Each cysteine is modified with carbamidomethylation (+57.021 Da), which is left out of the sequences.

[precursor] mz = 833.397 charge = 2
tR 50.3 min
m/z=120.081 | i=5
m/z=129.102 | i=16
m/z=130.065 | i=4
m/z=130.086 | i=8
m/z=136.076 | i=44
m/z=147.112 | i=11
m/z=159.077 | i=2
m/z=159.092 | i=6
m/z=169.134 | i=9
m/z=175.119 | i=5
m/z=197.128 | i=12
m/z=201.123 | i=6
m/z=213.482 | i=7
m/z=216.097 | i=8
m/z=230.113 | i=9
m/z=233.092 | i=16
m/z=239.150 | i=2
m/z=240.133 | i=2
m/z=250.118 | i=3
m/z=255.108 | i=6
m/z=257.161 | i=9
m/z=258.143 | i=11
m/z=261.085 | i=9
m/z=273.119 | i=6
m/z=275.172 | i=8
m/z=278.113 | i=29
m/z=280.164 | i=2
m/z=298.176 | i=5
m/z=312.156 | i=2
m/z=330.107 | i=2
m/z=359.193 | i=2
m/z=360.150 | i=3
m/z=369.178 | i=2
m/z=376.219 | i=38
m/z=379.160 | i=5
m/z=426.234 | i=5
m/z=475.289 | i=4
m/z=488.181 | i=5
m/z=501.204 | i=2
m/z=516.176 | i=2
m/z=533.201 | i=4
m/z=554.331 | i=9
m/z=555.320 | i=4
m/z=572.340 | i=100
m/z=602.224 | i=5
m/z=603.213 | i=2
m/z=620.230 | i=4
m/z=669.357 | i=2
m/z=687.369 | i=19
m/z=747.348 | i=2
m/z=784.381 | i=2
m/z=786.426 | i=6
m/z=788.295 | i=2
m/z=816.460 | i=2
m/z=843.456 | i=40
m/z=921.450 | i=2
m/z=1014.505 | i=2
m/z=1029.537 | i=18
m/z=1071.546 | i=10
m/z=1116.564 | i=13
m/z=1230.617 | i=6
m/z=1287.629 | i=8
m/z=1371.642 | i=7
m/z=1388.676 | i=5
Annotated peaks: 129.102 y1-H2O+ | 130.086 y1-NH3+ | 136.076 immonium Y | 147.112 y1+ | 159.077 int TG | 159.092 immonium W | 169.134 int PV-CO | 197.128 int PV | 201.123 int VT | 216.097 int NT | 230.113 int TQ | 250.118 a2+ | 255.108 int NTG-H2O | 257.161 y2-H2O+ | 258.143 y2-NH3+ | 261.085 b2-NH3+ | 273.119 int NTG | 275.172 y2+ | 278.113 b2+ | 280.164 int PVT-H2O | 298.176 int PVT | 312.156 int VDP | 359.193 y3-NH3+ | 360.150 int TGNS | 369.178 int GVDP | 376.219 y3+ | 379.160 b3+ | 426.234 int PVTQ | 475.289 y4+ | 533.201 b5-NH3+ | 554.331 y5-H2O+ | 555.320 y5-NH3+ | 572.340 y5+ | 620.230 b6-NH3+ | 669.357 y6-H2O+ | 687.369 y6+ | 786.426 y7+ | 843.456 y8+ | 1029.537 y9+ | 1116.564 y10+ | 1230.617 y11+ | 1287.629 y12+ | 1371.642 y13-NH3+ | 1388.676 y13+
Peptide matches:
* YNTGNSWGVDPVTQK [firm, 99%]
Modified residues: none | Theoretical neutral mass: 1664.7794 Da | Intensity explained: 86%

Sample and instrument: Organism: Dreissena polymorpha. The digesting enzyme was trypsin. Instrument of acquisition: Q Exactive.